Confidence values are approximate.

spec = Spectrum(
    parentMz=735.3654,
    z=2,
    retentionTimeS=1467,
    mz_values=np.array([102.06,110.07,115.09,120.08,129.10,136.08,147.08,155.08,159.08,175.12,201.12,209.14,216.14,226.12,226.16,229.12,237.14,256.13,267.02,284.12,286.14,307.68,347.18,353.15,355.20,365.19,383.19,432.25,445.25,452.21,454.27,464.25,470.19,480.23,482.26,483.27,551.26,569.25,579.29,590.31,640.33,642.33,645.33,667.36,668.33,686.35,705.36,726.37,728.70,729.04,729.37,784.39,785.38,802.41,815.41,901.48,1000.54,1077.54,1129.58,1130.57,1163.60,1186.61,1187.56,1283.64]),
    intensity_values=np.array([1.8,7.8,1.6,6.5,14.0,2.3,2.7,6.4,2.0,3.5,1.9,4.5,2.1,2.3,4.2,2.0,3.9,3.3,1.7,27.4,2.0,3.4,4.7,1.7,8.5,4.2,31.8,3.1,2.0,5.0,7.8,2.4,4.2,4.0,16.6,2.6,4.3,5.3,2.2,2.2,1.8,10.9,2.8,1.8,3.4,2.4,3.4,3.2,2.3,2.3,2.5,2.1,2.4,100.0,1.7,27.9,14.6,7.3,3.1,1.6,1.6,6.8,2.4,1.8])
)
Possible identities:
1. DAPGEVVPSGESGLR, probability 0.99
Molecular formula: C61H100N18O24; Calculated monoisotopic mass: 1468.7158 Da; Mass error: +0.3 ppm; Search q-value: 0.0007; From protein: Transmembrane protein 40 (TMEM40, Q8WWA1); Species: Homo sapiens; Neutral mass: 1468.716 Da; Order not fixed by the main ion series: D1-A2, S9-E11, S12-L14
Fragment annotation:
imm. E: 102.06
internal PG: 155.08
a2: 159.08
y1: 175.12
internal EV-CO: 201.12
internal APG: 226.12
internal EV: 229.12
a3: 256.13
b3: 284.12
internal GEV: 286.14
internal PGEV: 383.19
y4: 432.25
b5: 470.19
internal PGEVV: 482.26
b6: 569.25
y13 2+: 642.33
b7: 668.33
y7: 705.36
precursor-H2O 2+: 726.37
y8-H2O: 784.39
y8-NH3: 785.38
y8: 802.41
y9: 901.48
y10: 1000.54
y11: 1129.58
y12: 1186.61
y13: 1283.64

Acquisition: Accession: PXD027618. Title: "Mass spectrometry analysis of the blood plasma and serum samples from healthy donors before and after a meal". The material is from Homo sapiens. Healthy donors gave serum before a meal and 3, 5, 7 and 9 h after a meal to follow how microbiota-derived (non-human) peptides in the bloodstream change over time after food intake. Serum peptidomes were searched against a combined human and human-microbiota protein database. Recorded for this sample: material: blood serum; clinical group: healthy; extract: endogenous peptides (below 10 kDa ultrafiltrate, C18 desalted). The peptides under study were measured in the absence of a protease digestion step. MS/MS acquired on Q Exactive HF.